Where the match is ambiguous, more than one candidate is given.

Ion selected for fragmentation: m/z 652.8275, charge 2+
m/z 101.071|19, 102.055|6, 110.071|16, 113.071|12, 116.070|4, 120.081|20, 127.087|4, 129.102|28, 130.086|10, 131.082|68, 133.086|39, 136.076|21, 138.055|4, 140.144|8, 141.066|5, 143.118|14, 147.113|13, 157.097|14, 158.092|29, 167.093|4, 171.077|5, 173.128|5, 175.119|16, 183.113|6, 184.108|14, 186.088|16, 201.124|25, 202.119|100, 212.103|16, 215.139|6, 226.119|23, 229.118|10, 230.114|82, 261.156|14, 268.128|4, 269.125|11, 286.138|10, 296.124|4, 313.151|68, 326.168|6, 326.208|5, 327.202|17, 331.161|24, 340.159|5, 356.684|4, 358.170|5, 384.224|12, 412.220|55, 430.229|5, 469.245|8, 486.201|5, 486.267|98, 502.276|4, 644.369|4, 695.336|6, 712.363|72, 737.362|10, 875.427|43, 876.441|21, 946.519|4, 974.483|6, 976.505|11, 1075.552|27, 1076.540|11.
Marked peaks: 147.11: y1 +K, 261.16: y2 +N, 486.27: y4 +PQ, 712.36: y6 +PE, 356.68: y6²⁺, 875.43: y7 +Y, 230.11: b2 +[Carbamidomethyl]-TA, 331.16: b3 +T, 430.23: b4 +V, 129.10: y1-H2O, 130.09: y1-NH3, 469.25: y4-NH3, 695.34: y6-NH3, 212.10: b2-H2O, 313.15: b3-H2O, 412.22: b4-H2O, 131.08: a1, 202.12: a2, 173.13: internal TV-CO, 183.11: internal TV-H2O, 201.12: internal TV, 226.12: internal PQ, 340.16: internal PQN, 101.07: Q immonium, 102.06: E immonium, 136.08: Y immonium
Leading candidate: [Carbamidomethyl]-TATVYPEPQNK
Confidence: moderate
Not ruled out: none found

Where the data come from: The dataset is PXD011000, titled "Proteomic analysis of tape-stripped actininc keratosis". The sample was sourced from Homo sapiens. Proteolysis: trypsin. Fragmentation: HCD; instrument: Q Exactive.